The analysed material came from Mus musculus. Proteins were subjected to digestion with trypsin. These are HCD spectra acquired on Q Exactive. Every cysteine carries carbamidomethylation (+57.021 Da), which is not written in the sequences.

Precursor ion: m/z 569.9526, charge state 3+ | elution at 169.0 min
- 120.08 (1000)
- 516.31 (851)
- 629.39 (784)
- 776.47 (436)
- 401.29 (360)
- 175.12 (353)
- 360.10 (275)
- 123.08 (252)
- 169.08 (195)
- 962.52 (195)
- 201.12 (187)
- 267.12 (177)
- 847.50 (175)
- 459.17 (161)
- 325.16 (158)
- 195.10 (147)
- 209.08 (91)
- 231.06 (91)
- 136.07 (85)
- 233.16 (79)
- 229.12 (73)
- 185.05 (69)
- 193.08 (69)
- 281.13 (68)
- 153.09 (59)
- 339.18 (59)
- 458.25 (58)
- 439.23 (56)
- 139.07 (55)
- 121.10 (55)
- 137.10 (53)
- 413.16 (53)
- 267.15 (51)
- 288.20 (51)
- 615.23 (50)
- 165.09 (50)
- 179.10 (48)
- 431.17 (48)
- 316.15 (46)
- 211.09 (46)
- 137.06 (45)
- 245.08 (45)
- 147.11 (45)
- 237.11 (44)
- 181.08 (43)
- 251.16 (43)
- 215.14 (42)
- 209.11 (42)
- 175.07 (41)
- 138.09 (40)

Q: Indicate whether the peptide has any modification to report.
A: Yes, it bears deamidation on N1.

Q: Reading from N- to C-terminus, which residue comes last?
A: Residue: arginine (R).

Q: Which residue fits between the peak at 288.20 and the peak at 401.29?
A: A gap of 113.09 fits leucine or isoleucine (L/I), residue mass 113.08.

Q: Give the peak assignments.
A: 175.12 = y1 +R; 288.20 = y2 +I; 401.29 = y3 +L; 516.31 = y4 +D; 629.39 = y5 +L; 776.47 = y6 +F; 847.50 = y7 +A; 962.52 = y8 +D; 231.06 = b2 +N[Deamidated]D; 360.10 = b3 +E; 459.17 = b4 +V; 615.23 = b6-18; 431.17 = a4; 175.07 = internal SS; 201.12 = internal SL; 229.12 = internal EV; 245.08 = internal DE; 316.15 = internal EVS; 120.08 = imm. F

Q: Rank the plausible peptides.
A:
#1 N[Deamidated]DEVSSLDAFLDLIR 98%

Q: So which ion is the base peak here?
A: mz=120.08; ion=imm. F; description=the immonium ion of phenylalanine

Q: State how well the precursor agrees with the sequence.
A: Calculated m/z: 569.9527; error: -0.2 ppm.